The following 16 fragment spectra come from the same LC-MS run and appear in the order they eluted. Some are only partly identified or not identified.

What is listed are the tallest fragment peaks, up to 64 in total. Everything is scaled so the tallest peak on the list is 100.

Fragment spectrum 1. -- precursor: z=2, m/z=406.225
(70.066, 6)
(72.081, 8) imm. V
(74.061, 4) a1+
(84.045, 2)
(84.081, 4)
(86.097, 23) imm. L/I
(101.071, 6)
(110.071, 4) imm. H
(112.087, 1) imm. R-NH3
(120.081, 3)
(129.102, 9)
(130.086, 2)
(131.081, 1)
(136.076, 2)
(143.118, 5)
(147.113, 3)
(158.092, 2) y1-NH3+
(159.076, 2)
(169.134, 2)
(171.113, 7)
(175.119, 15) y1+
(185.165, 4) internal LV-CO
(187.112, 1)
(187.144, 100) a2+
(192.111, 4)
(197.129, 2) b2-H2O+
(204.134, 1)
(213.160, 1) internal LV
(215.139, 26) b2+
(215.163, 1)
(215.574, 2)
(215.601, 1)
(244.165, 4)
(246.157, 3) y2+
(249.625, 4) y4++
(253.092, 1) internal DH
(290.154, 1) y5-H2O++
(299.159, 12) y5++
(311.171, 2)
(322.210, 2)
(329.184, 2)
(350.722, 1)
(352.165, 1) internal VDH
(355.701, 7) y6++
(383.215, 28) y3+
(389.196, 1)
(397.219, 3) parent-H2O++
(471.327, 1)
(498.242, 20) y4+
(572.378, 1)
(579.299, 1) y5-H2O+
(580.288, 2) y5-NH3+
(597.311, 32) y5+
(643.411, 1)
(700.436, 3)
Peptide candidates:
1. TLVDHAR (99%)
Mods: none; Share of listed intensity explained: 79%

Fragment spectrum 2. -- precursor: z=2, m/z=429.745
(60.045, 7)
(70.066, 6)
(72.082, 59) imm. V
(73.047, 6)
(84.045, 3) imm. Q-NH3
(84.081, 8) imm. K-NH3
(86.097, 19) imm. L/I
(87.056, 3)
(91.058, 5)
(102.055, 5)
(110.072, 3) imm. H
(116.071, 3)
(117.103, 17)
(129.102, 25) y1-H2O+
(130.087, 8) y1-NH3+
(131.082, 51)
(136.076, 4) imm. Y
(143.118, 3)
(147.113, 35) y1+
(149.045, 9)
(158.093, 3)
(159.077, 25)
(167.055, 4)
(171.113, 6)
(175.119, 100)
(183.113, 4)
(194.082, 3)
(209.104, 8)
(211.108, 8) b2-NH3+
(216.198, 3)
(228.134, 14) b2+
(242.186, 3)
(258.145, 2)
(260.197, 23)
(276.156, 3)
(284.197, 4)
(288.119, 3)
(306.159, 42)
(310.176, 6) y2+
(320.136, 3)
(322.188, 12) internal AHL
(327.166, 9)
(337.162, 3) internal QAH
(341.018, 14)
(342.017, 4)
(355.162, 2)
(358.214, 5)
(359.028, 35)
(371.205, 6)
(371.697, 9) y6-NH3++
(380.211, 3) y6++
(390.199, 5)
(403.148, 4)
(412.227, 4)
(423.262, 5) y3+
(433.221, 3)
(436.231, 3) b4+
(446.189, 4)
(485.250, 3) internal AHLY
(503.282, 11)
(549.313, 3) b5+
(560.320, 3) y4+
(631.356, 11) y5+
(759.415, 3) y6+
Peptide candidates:
1. VQAHLYK (99%)
Mods: none; Share of listed intensity explained: 35%

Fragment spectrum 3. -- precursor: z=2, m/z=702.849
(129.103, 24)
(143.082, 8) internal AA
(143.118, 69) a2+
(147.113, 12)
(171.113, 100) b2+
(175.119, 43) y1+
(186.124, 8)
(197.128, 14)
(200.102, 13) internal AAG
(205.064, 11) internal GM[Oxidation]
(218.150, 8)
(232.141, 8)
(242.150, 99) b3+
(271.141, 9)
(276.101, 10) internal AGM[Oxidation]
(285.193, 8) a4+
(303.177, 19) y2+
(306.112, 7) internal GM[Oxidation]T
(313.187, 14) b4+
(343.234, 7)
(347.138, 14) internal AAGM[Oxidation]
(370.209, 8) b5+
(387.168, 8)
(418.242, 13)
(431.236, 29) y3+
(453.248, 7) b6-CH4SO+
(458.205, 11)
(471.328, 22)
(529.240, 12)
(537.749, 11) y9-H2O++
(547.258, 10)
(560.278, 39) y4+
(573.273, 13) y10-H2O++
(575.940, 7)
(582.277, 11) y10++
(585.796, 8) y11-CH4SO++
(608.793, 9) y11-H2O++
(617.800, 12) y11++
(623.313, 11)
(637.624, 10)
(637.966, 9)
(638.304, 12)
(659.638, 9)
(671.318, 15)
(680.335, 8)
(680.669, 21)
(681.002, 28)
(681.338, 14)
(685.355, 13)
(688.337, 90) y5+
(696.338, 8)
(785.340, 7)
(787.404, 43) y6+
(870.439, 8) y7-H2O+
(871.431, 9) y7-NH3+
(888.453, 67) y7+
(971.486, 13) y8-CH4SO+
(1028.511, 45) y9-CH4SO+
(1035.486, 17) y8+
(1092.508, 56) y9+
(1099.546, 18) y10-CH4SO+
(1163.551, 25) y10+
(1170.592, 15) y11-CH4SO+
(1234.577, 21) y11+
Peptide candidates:
1. AVAAGM[Oxidation]TVQEQQR (99%)
Mods: oxidation on M6; Share of listed intensity explained: 74%

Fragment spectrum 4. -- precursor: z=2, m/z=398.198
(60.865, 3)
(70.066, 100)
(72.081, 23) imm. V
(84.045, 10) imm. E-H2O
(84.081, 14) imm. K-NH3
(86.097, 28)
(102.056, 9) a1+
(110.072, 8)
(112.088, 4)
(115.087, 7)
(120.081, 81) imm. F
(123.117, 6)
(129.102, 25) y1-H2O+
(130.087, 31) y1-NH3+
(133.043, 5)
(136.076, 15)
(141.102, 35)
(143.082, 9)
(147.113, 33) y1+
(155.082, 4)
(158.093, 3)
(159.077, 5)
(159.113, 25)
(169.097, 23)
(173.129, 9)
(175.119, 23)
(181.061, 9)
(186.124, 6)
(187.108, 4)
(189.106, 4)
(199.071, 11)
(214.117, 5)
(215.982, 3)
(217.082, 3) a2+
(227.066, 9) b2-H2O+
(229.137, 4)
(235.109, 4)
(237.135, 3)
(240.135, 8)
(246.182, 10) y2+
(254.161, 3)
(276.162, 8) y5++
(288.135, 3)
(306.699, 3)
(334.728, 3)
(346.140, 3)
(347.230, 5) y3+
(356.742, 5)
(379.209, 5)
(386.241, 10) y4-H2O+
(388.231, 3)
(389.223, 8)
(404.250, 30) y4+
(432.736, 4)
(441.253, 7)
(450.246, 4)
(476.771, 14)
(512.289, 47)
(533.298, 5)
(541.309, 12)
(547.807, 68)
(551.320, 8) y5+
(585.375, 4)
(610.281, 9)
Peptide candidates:
1. EDFGTVK (99%)
Mods: none; Share of listed intensity explained: 35%

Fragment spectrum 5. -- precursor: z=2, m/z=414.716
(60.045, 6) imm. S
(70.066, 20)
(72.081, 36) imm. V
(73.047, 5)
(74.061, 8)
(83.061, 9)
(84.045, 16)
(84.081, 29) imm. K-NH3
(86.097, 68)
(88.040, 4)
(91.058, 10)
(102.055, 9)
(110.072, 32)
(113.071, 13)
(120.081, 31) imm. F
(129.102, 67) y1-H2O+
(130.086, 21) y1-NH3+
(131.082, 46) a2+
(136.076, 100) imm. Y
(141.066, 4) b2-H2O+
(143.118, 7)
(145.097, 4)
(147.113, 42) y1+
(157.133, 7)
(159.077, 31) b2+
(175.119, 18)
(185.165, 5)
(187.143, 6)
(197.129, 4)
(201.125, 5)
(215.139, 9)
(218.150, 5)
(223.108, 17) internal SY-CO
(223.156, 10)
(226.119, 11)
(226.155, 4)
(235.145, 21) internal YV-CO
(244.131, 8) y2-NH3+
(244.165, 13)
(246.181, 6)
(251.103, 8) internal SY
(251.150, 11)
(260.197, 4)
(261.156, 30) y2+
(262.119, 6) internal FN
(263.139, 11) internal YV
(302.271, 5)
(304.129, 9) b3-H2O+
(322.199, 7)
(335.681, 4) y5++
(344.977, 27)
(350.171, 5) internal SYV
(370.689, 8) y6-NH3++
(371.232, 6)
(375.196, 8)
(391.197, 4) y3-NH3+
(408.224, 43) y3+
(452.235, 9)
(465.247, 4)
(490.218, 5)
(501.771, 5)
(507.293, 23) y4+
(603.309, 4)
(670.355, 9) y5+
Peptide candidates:
1. ASYVFNK (99%)
Mods: none; Share of listed intensity explained: 60%

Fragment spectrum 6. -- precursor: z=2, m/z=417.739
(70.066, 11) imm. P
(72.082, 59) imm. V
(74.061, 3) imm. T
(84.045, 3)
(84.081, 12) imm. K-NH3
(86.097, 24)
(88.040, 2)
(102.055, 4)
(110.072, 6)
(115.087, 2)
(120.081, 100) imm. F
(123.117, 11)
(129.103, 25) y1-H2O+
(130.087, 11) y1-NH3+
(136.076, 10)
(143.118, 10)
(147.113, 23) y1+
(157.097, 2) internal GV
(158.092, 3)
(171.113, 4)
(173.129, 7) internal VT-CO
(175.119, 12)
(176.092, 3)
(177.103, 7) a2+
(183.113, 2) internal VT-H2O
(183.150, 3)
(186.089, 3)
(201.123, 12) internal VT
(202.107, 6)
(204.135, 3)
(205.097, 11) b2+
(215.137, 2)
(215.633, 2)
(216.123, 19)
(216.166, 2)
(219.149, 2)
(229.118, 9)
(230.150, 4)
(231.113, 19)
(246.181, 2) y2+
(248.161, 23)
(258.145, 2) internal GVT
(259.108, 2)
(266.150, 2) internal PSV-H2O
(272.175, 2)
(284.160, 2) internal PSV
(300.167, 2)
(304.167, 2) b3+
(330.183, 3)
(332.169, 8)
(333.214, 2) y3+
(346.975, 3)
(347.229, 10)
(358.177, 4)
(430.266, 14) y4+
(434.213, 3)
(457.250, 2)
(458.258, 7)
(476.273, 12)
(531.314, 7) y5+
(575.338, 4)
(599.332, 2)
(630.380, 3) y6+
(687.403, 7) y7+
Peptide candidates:
1. FGVTPSVK (99%)
Mods: none; Share of listed intensity explained: 56%

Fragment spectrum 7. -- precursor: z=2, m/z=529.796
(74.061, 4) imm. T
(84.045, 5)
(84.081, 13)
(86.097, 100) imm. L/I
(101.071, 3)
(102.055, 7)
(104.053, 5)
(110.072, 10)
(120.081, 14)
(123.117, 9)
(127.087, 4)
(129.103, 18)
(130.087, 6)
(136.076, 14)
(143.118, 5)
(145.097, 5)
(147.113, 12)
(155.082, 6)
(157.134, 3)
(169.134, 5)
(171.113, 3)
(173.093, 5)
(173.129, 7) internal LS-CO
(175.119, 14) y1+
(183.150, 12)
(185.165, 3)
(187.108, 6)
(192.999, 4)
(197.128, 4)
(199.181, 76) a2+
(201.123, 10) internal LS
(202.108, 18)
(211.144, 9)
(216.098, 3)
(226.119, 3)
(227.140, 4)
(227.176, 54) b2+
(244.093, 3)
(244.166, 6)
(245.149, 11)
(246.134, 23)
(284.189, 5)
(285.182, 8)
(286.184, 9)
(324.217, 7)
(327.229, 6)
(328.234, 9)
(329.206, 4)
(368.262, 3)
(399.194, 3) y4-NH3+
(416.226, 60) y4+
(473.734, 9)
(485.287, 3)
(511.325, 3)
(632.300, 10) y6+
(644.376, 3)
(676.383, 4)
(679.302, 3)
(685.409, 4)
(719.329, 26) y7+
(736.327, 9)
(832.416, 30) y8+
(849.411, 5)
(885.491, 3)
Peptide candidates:
1. LLLSTDPSGR (99%)
Mods: none; Share of listed intensity explained: 52%

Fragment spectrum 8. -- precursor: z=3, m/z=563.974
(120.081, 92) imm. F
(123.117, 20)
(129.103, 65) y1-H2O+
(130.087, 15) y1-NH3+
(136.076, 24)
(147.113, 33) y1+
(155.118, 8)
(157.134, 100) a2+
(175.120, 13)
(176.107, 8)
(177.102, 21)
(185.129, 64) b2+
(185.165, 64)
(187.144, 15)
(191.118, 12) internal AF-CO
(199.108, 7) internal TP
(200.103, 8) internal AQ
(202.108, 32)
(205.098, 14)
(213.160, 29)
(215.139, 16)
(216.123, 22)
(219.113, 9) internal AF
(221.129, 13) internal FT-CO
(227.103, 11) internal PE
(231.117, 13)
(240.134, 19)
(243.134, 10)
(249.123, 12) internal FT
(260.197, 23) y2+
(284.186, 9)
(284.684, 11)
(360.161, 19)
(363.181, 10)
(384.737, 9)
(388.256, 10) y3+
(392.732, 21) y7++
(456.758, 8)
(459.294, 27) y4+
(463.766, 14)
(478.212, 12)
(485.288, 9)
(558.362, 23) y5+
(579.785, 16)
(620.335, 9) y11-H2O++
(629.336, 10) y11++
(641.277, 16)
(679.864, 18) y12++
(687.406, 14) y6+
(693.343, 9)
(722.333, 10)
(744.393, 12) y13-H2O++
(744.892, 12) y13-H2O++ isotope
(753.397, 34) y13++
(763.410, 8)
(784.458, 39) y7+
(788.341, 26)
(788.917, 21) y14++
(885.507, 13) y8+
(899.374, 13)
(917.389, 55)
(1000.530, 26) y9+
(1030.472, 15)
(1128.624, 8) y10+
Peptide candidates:
1. LAFTEKDTPEVAQLK (99%)
Mods: none; Share of listed intensity explained: 56%

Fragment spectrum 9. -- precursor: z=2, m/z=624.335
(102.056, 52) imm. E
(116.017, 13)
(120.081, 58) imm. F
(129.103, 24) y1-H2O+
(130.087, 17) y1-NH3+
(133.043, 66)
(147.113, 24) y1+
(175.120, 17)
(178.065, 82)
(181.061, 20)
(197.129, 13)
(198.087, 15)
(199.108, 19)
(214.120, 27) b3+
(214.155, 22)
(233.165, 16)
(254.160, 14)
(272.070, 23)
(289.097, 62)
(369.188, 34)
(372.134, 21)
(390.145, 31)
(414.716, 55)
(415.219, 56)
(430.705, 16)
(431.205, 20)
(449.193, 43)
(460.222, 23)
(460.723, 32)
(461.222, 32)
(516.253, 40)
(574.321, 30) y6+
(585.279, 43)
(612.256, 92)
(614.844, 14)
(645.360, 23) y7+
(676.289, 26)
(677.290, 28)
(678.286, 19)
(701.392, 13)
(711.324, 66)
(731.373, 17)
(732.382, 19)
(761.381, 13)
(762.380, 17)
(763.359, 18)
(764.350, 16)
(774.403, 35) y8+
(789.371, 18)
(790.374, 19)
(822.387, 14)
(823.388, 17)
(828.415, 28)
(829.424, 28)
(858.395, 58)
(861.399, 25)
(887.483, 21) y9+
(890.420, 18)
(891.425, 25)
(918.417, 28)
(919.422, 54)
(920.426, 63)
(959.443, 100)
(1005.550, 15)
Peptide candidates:
1. GGVFLEAPVSGSK (90%)
Mods: none; Share of listed intensity explained: 16%

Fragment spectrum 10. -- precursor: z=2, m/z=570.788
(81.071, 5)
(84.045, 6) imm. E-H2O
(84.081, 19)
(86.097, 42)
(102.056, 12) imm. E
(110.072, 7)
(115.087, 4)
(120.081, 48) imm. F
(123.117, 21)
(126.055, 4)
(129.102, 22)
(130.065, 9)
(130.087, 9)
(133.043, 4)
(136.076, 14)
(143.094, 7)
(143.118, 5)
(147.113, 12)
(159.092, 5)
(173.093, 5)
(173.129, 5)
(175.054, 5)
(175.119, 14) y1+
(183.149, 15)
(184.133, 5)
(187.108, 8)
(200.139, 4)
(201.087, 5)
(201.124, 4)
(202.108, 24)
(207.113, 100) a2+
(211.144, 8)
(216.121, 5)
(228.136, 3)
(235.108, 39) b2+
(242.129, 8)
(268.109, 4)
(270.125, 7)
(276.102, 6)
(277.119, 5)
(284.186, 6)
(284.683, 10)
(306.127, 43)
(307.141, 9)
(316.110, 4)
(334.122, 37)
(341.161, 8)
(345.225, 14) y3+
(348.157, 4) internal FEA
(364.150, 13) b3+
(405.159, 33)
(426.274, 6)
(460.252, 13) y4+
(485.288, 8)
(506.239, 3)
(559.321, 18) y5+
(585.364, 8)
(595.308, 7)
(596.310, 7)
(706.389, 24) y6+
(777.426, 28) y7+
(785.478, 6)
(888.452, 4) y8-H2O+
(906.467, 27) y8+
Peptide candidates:
1. SFEAFVDAVR (99%)
Mods: none; Share of listed intensity explained: 42%

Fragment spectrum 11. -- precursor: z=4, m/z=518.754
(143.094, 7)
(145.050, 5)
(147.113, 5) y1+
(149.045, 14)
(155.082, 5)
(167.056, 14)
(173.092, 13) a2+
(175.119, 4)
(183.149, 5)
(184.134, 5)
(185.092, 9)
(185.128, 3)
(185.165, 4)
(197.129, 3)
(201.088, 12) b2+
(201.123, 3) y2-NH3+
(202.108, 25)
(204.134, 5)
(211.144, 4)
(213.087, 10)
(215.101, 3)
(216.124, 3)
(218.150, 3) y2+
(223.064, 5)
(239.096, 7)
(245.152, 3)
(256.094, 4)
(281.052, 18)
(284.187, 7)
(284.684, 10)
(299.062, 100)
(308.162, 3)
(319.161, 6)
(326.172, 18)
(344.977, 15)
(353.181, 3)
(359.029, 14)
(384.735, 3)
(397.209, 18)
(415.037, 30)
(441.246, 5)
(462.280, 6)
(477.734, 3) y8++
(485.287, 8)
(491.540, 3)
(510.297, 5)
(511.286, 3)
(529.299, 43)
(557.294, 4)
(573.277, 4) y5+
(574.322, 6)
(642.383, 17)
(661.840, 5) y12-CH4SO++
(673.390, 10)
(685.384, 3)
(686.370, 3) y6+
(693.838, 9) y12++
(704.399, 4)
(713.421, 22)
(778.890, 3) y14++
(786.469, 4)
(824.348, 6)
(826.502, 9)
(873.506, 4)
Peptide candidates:
1. AEVDTGLGFLDHMLHAM[Oxidation]AK (80%)
2. AEVDTGLGFLDHM[Oxidation]LHAMAK (10%)

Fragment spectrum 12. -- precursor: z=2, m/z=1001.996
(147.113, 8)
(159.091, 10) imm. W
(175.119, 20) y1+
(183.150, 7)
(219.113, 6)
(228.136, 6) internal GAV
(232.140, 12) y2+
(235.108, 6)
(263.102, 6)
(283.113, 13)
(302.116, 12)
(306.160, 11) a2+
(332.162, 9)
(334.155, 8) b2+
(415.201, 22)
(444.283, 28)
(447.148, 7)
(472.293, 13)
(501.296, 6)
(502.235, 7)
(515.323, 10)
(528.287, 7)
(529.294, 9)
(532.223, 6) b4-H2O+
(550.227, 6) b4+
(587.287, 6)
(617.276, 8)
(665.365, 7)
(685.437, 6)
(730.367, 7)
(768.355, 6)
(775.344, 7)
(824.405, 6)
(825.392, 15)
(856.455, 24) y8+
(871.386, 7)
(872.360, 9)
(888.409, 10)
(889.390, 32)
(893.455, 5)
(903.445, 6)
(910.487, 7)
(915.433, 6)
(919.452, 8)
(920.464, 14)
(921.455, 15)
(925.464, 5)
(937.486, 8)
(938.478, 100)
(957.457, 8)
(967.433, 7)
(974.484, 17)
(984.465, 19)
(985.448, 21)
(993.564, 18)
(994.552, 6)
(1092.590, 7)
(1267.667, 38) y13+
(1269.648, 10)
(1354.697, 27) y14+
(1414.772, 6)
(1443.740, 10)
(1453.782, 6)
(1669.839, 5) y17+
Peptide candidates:
1. WFSEVSPSGAVPVAEIDGR (90%)
Mods: none; Share of listed intensity explained: 22%

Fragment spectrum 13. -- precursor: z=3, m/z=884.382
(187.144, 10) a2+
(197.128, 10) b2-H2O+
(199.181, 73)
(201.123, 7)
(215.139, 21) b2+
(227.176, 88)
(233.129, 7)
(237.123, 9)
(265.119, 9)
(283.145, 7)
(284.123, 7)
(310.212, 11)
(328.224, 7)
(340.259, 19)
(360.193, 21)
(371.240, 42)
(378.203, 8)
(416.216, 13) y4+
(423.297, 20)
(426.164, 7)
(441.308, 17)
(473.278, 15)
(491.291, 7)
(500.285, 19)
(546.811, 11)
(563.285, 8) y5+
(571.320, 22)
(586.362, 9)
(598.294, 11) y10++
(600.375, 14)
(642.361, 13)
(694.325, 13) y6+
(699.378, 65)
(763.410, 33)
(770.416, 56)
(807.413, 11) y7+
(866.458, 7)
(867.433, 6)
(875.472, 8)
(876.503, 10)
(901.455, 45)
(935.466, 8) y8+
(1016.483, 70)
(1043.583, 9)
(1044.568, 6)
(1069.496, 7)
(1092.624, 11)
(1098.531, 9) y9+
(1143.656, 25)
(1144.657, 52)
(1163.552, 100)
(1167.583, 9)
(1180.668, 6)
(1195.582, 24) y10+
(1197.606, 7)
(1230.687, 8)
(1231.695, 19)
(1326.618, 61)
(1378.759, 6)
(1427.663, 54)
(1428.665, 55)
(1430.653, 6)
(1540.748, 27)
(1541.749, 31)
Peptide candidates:
1. LTGDM[Oxidation]DQDSFGGDTPYQIMFGPDK (90%)
Mods: oxidation on M5; Share of listed intensity explained: 10%

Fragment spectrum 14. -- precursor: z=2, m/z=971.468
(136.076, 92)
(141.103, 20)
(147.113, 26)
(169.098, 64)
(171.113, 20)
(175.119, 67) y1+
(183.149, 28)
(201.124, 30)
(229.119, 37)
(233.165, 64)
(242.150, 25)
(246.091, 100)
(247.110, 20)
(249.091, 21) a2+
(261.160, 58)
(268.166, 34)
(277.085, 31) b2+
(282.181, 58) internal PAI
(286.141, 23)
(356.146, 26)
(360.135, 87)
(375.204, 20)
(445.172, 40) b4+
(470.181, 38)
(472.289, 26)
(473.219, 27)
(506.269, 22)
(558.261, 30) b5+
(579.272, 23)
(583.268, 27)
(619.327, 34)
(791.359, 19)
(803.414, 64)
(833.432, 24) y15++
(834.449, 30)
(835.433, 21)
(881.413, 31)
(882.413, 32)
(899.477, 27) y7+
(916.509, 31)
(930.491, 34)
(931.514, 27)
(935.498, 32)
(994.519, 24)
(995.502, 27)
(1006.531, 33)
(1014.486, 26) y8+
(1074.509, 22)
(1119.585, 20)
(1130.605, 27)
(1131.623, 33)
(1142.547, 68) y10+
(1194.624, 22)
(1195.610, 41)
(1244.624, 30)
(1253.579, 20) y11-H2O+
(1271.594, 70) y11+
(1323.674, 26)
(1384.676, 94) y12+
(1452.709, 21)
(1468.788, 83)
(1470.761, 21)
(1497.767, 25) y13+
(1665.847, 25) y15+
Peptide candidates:
1. M[Oxidation]EPAIIEGADFTDTFLR (99%)
Mods: oxidation on M1; Share of listed intensity explained: 27%

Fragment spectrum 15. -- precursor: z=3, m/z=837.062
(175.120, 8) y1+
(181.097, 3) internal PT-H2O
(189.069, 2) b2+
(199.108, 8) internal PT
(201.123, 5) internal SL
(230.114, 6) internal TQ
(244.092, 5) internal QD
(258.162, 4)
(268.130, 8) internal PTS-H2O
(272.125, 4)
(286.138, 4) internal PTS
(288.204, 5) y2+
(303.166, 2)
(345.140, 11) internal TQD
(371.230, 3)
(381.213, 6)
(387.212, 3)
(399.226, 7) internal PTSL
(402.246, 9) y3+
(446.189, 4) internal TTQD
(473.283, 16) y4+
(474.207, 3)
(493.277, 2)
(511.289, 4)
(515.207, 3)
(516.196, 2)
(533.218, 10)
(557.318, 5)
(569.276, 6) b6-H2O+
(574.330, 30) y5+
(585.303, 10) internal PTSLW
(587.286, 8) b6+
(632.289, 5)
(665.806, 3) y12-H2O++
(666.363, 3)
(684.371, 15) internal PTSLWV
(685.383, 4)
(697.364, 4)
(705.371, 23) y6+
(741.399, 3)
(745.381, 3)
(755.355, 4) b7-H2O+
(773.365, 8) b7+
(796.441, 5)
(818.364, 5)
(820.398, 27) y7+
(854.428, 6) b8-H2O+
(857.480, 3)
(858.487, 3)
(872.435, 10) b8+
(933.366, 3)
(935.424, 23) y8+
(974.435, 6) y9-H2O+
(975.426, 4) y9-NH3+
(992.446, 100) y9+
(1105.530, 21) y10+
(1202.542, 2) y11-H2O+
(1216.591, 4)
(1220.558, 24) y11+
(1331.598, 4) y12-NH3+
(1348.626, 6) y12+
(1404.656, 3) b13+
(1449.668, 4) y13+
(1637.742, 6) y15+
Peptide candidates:
1. GMPTSLWVSTTQDLGDDMTANLR (99%)
Mods: none; Share of listed intensity explained: 83%

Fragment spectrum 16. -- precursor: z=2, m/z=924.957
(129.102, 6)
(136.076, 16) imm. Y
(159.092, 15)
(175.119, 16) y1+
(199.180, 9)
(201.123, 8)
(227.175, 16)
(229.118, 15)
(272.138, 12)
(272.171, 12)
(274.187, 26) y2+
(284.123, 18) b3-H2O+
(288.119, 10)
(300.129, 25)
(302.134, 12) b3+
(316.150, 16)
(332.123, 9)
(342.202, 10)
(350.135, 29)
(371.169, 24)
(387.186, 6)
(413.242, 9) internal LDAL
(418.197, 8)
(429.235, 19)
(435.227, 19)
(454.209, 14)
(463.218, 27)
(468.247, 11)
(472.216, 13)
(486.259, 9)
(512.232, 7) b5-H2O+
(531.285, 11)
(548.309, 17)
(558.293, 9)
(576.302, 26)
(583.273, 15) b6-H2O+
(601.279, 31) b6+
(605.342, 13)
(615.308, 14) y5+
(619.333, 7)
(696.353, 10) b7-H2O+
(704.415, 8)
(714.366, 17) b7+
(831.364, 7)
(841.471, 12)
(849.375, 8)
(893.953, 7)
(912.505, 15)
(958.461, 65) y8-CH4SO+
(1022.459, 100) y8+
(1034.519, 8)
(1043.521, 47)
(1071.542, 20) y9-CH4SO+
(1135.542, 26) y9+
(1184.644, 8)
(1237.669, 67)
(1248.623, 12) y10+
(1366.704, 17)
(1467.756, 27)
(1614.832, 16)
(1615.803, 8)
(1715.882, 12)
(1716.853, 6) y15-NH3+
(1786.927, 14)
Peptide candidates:
1. DSVLDALLPYM[Oxidation]PEDVR (90%)
Mods: oxidation on M11; Share of listed intensity explained: 37%

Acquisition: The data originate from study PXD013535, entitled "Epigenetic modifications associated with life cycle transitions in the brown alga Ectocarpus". The sample was sourced from Ectocarpus siliculosus. Experimental condition: strain: Ec32; material: histones from isolated nuclei; extract: acid-extracted histones, SDS-PAGE gel band, protease digest. The protease used was trypsin. Recorded with HCD fragmentation (instrument: Q Exactive HF-X).